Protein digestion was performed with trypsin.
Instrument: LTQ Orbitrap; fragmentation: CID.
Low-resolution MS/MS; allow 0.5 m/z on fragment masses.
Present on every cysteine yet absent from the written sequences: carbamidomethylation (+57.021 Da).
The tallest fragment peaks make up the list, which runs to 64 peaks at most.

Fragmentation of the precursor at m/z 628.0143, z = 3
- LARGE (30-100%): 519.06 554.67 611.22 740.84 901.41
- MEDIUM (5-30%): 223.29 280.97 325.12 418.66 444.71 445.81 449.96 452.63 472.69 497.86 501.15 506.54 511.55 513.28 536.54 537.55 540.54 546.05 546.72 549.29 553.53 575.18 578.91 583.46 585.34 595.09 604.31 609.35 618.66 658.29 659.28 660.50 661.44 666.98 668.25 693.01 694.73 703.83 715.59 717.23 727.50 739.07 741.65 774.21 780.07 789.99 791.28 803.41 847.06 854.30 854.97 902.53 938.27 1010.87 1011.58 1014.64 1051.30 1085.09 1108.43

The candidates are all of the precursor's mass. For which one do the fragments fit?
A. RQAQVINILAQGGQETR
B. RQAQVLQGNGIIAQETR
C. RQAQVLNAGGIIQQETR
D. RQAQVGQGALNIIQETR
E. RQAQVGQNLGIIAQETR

C.

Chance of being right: 99%
Annotated peaks: b11++ 554.67, b12++ 611.22, b16++ or y16-H2O++ 854.30, y8++ 472.69, y6 774.21, y9++ 501.15, b9 938.27, y10++ 536.54, b11 1108.43